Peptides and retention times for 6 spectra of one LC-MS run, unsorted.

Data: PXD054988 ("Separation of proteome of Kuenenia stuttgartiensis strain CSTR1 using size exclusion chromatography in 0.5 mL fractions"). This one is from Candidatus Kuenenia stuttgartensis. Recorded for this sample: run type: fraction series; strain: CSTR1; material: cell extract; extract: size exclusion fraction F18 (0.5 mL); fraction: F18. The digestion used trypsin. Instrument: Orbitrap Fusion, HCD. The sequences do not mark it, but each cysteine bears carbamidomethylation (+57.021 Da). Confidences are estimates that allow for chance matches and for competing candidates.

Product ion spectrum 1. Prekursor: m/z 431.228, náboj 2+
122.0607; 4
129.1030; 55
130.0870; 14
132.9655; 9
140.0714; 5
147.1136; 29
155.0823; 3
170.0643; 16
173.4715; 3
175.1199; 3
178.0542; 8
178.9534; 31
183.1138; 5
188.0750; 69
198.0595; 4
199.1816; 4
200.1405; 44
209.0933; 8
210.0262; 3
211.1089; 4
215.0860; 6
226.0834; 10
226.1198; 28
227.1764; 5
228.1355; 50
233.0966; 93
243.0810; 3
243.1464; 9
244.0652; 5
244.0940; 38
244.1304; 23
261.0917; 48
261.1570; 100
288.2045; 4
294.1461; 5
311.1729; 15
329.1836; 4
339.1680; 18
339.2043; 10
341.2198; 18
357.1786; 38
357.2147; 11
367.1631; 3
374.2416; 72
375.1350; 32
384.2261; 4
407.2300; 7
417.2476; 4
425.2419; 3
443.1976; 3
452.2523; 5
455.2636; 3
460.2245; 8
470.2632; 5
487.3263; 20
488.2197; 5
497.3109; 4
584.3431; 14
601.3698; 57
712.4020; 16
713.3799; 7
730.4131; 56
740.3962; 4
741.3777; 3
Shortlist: {"MENILNK": "almost certain, 99%"}
Fragment matches:
122.0607; 4 unassigned
129.1030; 55 y1-18
130.0870; 14 y1-17
132.9655; 9 unassigned
140.0714; 5 unassigned
147.1136; 29 y1
155.0823; 3 unassigned
170.0643; 16 unassigned
173.4715; 3 unassigned
175.1199; 3 unassigned
178.0542; 8 unassigned
178.9534; 31 unassigned
183.1138; 5 unassigned
188.0750; 69 unassigned
198.0595; 4 unassigned
199.1816; 4 internal IL-28
200.1405; 44 internal NI-28
209.0933; 8 unassigned
210.0262; 3 unassigned
211.1089; 4 unassigned
215.0860; 6 unassigned
226.0834; 10 internal EN-18
226.1198; 28 unassigned
227.1764; 5 internal IL
228.1355; 50 internal NI
233.0966; 93 a2
243.0810; 3 b2-18
243.1464; 9 y2-18
244.0652; 5 unassigned
244.0940; 38 internal EN
244.1304; 23 y2-17
261.0917; 48 b2
261.1570; 100 y2
288.2045; 4 unassigned
294.1461; 5 unassigned
311.1729; 15 unassigned
329.1836; 4 unassigned
339.1680; 18 internal ENI-18
339.2043; 10 unassigned
341.2198; 18 internal NIL
357.1786; 38 internal ENI
357.2147; 11 y3-17
367.1631; 3 unassigned
374.2416; 72 y3
375.1350; 32 b3
384.2261; 4 unassigned
407.2300; 7 unassigned
417.2476; 4 unassigned
425.2419; 3 unassigned
443.1976; 3 unassigned
452.2523; 5 unassigned
455.2636; 3 internal NILN
460.2245; 8 a4
470.2632; 5 internal ENIL
487.3263; 20 y4
488.2197; 5 b4
497.3109; 4 unassigned
584.3431; 14 y5-17
601.3698; 57 y5
712.4020; 16 y6-18
713.3799; 7 y6-17
730.4131; 56 y6
740.3962; 4 unassigned
741.3777; 3 unassigned
Recorded at 17.6 min

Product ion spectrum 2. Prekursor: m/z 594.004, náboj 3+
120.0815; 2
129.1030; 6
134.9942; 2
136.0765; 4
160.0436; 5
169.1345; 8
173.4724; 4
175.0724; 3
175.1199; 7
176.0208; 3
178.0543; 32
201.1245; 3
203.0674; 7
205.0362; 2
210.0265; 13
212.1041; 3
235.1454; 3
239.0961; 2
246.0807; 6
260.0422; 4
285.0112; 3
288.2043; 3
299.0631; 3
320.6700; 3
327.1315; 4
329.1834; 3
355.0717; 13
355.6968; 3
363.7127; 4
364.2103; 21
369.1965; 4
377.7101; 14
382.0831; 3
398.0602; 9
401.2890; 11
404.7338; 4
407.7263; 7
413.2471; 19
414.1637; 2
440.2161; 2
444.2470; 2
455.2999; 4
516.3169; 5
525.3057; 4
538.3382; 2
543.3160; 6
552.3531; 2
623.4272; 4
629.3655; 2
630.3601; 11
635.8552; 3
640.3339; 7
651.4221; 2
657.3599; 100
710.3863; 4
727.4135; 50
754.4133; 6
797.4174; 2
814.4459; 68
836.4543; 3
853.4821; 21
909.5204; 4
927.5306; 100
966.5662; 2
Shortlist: {"SDIKVNPVISPNDILR": "almost certain, 99%"}
Fragment matches:
120.0815; 2 unassigned
129.1030; 6 unassigned
134.9942; 2 unassigned
136.0765; 4 unassigned
160.0436; 5 unassigned
169.1345; 8 unassigned
173.4724; 4 unassigned
175.0724; 3 a2
175.1199; 7 y1
176.0208; 3 unassigned
178.0543; 32 unassigned
201.1245; 3 internal IS
203.0674; 7 b2
205.0362; 2 unassigned
210.0265; 13 unassigned
212.1041; 3 internal NP
235.1454; 3 unassigned
239.0961; 2 unassigned
246.0807; 6 unassigned
260.0422; 4 unassigned
285.0112; 3 unassigned
288.2043; 3 y2
299.0631; 3 unassigned
320.6700; 3 b6-17(2+)
327.1315; 4 internal PND
329.1834; 3 b6(2+)
355.0717; 13 unassigned
355.6968; 3 y6-17(2+)
363.7127; 4 unassigned
364.2103; 21 y6(2+)
369.1965; 4 b7-17(2+)
377.7101; 14 b7(2+)
382.0831; 3 unassigned
398.0602; 9 unassigned
401.2890; 11 y3
404.7338; 4 unassigned
407.7263; 7 y7(2+)
413.2471; 19 unassigned
414.1637; 2 internal SPND
440.2161; 2 internal PNDI
444.2470; 2 b4
455.2999; 4 internal IKVN
516.3169; 5 y4
525.3057; 4 b5-18
538.3382; 2 unassigned
543.3160; 6 b5
552.3531; 2 unassigned
623.4272; 4 unassigned
629.3655; 2 a6
630.3601; 11 y5
635.8552; 3 unassigned
640.3339; 7 b6-17
651.4221; 2 unassigned
657.3599; 100 b6
710.3863; 4 y6-17
727.4135; 50 y6
754.4133; 6 b7
797.4174; 2 y7-17
814.4459; 68 y7
836.4543; 3 b8-17
853.4821; 21 b8
909.5204; 4 y8-18
927.5306; 100 y8
966.5662; 2 b9
Recorded at 25.6 min

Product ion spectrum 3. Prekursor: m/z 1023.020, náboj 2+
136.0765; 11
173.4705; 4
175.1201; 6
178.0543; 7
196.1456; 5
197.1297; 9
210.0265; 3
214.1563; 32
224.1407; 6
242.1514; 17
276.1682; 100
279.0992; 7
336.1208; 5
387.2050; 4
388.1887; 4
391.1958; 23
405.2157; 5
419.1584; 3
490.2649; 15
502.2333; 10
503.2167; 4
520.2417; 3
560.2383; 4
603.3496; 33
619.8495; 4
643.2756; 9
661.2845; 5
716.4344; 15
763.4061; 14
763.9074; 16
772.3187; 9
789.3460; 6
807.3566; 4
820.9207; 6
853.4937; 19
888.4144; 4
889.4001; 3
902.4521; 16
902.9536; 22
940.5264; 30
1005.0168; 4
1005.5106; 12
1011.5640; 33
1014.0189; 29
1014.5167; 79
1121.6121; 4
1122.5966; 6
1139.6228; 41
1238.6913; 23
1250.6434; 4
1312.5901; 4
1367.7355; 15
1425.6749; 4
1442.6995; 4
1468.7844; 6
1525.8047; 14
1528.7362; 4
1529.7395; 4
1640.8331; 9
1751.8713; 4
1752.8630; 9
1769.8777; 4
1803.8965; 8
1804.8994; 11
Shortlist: {"QIYDGTEVQASHILVDTR": "almost certain, 99%"}
Fragment matches:
136.0765; 11 imm Y
173.4705; 4 unassigned
175.1201; 6 y1
178.0543; 7 unassigned
196.1456; 5 unassigned
197.1297; 9 unassigned
210.0265; 3 unassigned
214.1563; 32 a2
224.1407; 6 b2-18
242.1514; 17 b2
276.1682; 100 y2
279.0992; 7 internal YD
336.1208; 5 internal YDG
387.2050; 4 b3-18
388.1887; 4 b3-17
391.1958; 23 y3
405.2157; 5 b3
419.1584; 3 unassigned
490.2649; 15 y4
502.2333; 10 b4-18
503.2167; 4 b4-17
520.2417; 3 b4
560.2383; 4 b5-17
603.3496; 33 y5
619.8495; 4 y11(2+)
643.2756; 9 unassigned
661.2845; 5 b6-17
716.4344; 15 y6
763.4061; 14 y14(2+)
763.9074; 16 y14(2+)+i
772.3187; 9 unassigned
789.3460; 6 b7-18
807.3566; 4 b7
820.9207; 6 y15(2+)
853.4937; 19 y7
888.4144; 4 b8-18
889.4001; 3 b8-17
902.4521; 16 y16(2+)
902.9536; 22 y16(2+)+i
940.5264; 30 y8
1005.0168; 4 unassigned
1005.5106; 12 unassigned
1011.5640; 33 y9
1014.0189; 29 p-18(2+)
1014.5167; 79 p-17(2+)
1121.6121; 4 y10-18
1122.5966; 6 y10-17
1139.6228; 41 y10
1238.6913; 23 y11
1250.6434; 4 unassigned
1312.5901; 4 b12-17
1367.7355; 15 y12
1425.6749; 4 b13-17
1442.6995; 4 b13
1468.7844; 6 y13
1525.8047; 14 y14
1528.7362; 4 unassigned
1529.7395; 4 unassigned
1640.8331; 9 y15
1751.8713; 4 b16-18
1752.8630; 9 b16-17
1769.8777; 4 b16
1803.8965; 8 y16
1804.8994; 11 y16+i
Recorded at 23.7 min

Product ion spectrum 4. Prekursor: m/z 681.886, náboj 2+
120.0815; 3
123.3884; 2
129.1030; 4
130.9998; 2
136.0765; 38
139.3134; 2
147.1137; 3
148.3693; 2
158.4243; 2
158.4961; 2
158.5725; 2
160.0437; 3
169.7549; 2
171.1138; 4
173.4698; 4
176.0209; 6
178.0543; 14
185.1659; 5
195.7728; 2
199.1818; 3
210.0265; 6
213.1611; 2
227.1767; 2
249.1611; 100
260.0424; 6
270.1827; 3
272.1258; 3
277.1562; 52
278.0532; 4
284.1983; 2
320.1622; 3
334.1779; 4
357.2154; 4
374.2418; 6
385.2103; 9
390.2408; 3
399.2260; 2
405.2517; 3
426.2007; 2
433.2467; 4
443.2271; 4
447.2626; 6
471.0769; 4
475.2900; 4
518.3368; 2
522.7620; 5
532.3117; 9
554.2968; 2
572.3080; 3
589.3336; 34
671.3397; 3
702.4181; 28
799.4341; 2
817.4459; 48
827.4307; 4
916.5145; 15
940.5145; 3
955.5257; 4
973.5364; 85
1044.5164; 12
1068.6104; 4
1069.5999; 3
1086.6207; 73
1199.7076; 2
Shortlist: {"YIIGVDLGGTNLK": "almost certain, 99%"}
Fragment matches:
120.0815; 3 unassigned
123.3884; 2 unassigned
129.1030; 4 y1-18
130.9998; 2 unassigned
136.0765; 38 imm Y
139.3134; 2 unassigned
147.1137; 3 y1
148.3693; 2 unassigned
158.4243; 2 unassigned
158.4961; 2 unassigned
158.5725; 2 unassigned
160.0437; 3 unassigned
169.7549; 2 unassigned
171.1138; 4 internal IG
173.4698; 4 unassigned
176.0209; 6 unassigned
178.0543; 14 unassigned
185.1659; 5 unassigned
195.7728; 2 unassigned
199.1818; 3 internal II-28
210.0265; 6 unassigned
213.1611; 2 unassigned
227.1767; 2 internal II
249.1611; 100 a2
260.0424; 6 unassigned
270.1827; 3 internal IGV
272.1258; 3 internal GVD
277.1562; 52 b2
278.0532; 4 unassigned
284.1983; 2 internal IIG
320.1622; 3 unassigned
334.1779; 4 unassigned
357.2154; 4 y3-17
374.2418; 6 y3
385.2103; 9 internal IGVD
390.2408; 3 b3
399.2260; 2 unassigned
405.2517; 3 unassigned
426.2007; 2 unassigned
433.2467; 4 unassigned
443.2271; 4 unassigned
447.2626; 6 b4
471.0769; 4 unassigned
475.2900; 4 y4
518.3368; 2 unassigned
522.7620; 5 unassigned
532.3117; 9 y5
554.2968; 2 unassigned
572.3080; 3 y6-17
589.3336; 34 y6
671.3397; 3 unassigned
702.4181; 28 y7
799.4341; 2 y8-18
817.4459; 48 y8
827.4307; 4 unassigned
916.5145; 15 y9
940.5145; 3 unassigned
955.5257; 4 y10-18
973.5364; 85 y10
1044.5164; 12 unassigned
1068.6104; 4 y11-18
1069.5999; 3 y11-17
1086.6207; 73 y11
1199.7076; 2 y12
Recorded at 27.0 min

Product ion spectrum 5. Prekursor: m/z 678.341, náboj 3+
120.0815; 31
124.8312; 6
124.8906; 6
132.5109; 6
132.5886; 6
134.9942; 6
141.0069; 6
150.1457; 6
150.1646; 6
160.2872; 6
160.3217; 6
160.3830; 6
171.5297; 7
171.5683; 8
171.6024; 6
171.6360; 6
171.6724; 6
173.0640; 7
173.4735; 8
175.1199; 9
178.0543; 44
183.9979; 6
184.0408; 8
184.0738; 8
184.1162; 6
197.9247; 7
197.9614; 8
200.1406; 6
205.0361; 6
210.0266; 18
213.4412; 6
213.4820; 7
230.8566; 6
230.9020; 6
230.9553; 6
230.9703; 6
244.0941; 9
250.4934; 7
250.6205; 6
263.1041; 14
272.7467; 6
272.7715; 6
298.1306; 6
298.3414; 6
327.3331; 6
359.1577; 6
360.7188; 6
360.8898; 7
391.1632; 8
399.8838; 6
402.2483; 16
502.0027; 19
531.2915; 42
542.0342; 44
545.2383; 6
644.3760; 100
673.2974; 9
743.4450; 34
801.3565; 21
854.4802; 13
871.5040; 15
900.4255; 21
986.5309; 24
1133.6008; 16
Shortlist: {"VGSDWQQVFDQVLENLR": "almost certain, 99%"}
Fragment matches:
120.0815; 31 imm F
124.8312; 6 unassigned
124.8906; 6 unassigned
132.5109; 6 unassigned
132.5886; 6 unassigned
134.9942; 6 unassigned
141.0069; 6 unassigned
150.1457; 6 unassigned
150.1646; 6 unassigned
160.2872; 6 unassigned
160.3217; 6 unassigned
160.3830; 6 unassigned
171.5297; 7 unassigned
171.5683; 8 unassigned
171.6024; 6 unassigned
171.6360; 6 unassigned
171.6724; 6 unassigned
173.0640; 7 unassigned
173.4735; 8 unassigned
175.1199; 9 y1
178.0543; 44 unassigned
183.9979; 6 unassigned
184.0408; 8 unassigned
184.0738; 8 unassigned
184.1162; 6 unassigned
197.9247; 7 unassigned
197.9614; 8 unassigned
200.1406; 6 unassigned
205.0361; 6 unassigned
210.0266; 18 unassigned
213.4412; 6 unassigned
213.4820; 7 unassigned
230.8566; 6 unassigned
230.9020; 6 unassigned
230.9553; 6 unassigned
230.9703; 6 unassigned
244.0941; 9 internal DQ
250.4934; 7 unassigned
250.6205; 6 unassigned
263.1041; 14 internal FD
272.7467; 6 unassigned
272.7715; 6 unassigned
298.1306; 6 unassigned
298.3414; 6 unassigned
327.3331; 6 unassigned
359.1577; 6 b4
360.7188; 6 unassigned
360.8898; 7 unassigned
391.1632; 8 internal FDQ
399.8838; 6 unassigned
402.2483; 16 y3
502.0027; 19 unassigned
531.2915; 42 y4
542.0342; 44 unassigned
545.2383; 6 b5
644.3760; 100 y5
673.2974; 9 b6
743.4450; 34 y6
801.3565; 21 b7
854.4802; 13 y7-17
871.5040; 15 y7
900.4255; 21 b8
986.5309; 24 y8
1133.6008; 16 y9
Recorded at 39.7 min

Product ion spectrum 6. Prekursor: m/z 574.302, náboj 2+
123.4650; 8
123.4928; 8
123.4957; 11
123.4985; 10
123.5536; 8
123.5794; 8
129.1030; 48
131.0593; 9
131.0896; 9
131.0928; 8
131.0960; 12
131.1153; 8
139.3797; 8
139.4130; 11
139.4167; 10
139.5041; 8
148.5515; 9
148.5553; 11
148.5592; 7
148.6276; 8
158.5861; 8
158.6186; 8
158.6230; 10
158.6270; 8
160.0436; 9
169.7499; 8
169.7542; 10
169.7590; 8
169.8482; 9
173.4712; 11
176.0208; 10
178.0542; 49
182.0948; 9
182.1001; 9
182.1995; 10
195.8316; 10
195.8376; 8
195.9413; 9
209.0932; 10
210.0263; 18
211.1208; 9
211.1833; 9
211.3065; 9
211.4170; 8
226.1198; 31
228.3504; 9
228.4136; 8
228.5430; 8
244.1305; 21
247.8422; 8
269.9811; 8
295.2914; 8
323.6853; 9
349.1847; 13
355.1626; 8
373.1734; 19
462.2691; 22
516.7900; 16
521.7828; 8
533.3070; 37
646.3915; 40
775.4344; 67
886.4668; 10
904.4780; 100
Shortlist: {"DKEELALSSR": "almost certain, 99%"}
Fragment matches:
123.4650; 8 unassigned
123.4928; 8 unassigned
123.4957; 11 unassigned
123.4985; 10 unassigned
123.5536; 8 unassigned
123.5794; 8 unassigned
129.1030; 48 unassigned
131.0593; 9 unassigned
131.0896; 9 unassigned
131.0928; 8 unassigned
131.0960; 12 unassigned
131.1153; 8 unassigned
139.3797; 8 unassigned
139.4130; 11 unassigned
139.4167; 10 unassigned
139.5041; 8 unassigned
148.5515; 9 unassigned
148.5553; 11 unassigned
148.5592; 7 unassigned
148.6276; 8 unassigned
158.5861; 8 unassigned
158.6186; 8 unassigned
158.6230; 10 unassigned
158.6270; 8 unassigned
160.0436; 9 unassigned
169.7499; 8 unassigned
169.7542; 10 unassigned
169.7590; 8 unassigned
169.8482; 9 unassigned
173.4712; 11 unassigned
176.0208; 10 unassigned
178.0542; 49 unassigned
182.0948; 9 unassigned
182.1001; 9 unassigned
182.1995; 10 unassigned
195.8316; 10 unassigned
195.8376; 8 unassigned
195.9413; 9 unassigned
209.0932; 10 unassigned
210.0263; 18 unassigned
211.1208; 9 unassigned
211.1833; 9 unassigned
211.3065; 9 unassigned
211.4170; 8 unassigned
226.1198; 31 b2-18
228.3504; 9 unassigned
228.4136; 8 unassigned
228.5430; 8 unassigned
244.1305; 21 b2
247.8422; 8 unassigned
269.9811; 8 unassigned
295.2914; 8 unassigned
323.6853; 9 unassigned
349.1847; 13 y3
355.1626; 8 b3-18
373.1734; 19 b3
462.2691; 22 y4
516.7900; 16 y9(2+)
521.7828; 8 unassigned
533.3070; 37 y5
646.3915; 40 y6
775.4344; 67 y7
886.4668; 10 unassigned
904.4780; 100 y8
Recorded at 15.9 min